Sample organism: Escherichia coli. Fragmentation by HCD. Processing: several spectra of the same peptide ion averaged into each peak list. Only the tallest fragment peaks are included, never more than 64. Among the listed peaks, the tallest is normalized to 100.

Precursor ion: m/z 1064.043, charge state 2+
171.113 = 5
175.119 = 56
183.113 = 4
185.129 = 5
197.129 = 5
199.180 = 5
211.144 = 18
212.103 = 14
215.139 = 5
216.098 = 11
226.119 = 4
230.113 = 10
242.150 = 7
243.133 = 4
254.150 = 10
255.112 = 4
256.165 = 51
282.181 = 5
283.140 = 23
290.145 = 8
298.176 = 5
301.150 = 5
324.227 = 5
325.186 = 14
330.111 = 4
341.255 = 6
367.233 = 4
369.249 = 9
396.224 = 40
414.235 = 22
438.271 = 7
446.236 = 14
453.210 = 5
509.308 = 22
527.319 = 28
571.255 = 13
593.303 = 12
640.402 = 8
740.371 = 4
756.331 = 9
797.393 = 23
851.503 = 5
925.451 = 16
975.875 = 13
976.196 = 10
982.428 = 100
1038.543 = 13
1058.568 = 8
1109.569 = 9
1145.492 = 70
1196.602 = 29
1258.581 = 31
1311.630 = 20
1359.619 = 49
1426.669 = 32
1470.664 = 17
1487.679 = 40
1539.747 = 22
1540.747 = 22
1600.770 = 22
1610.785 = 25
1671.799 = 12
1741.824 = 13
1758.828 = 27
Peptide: AALISALQTLYPECSIYDR
Certainty: very high
Molecular formula: C95H151N23O30S | Theoretical neutral mass: 2126.0718 Da | Intensity explained: 60% | Bond coverage: 13 of 18 | Stretches of unproven order: A1-L3, P12-E13, C14-I16
Peaks accounted for:
* 175.119 = y(1)
* 185.129 = int(AL)
* 197.129 = int(TL-H2O)
* 212.103 = int(QT-H2O)
* 215.139 = int(TL)
* 230.113 = int(QT)
* 242.150 = int(LQ)
* 256.165 = b(3)
* 290.145 = y(2)
* 330.111 = int(PEC)
* 341.255 = a(4)
* 369.249 = b(4)
* 414.235 = int(ALQT)
* 438.271 = b(5)-H2O
* 453.210 = y(3)
* 509.308 = b(6)-H2O
* 527.319 = b(6)
* 640.402 = b(7)
* 756.331 = y(6)
* 851.503 = b(9)-H2O
* 982.428 = y(8)
* 1145.492 = y(9)
* 1258.581 = y(10)
* 1359.619 = y(11)
* 1470.664 = y(12)-NH3
* 1487.679 = y(12)
* 1600.770 = y(13)
* 1671.799 = y(14)
* 1741.824 = y(15)-NH3
* 1758.828 = y(15)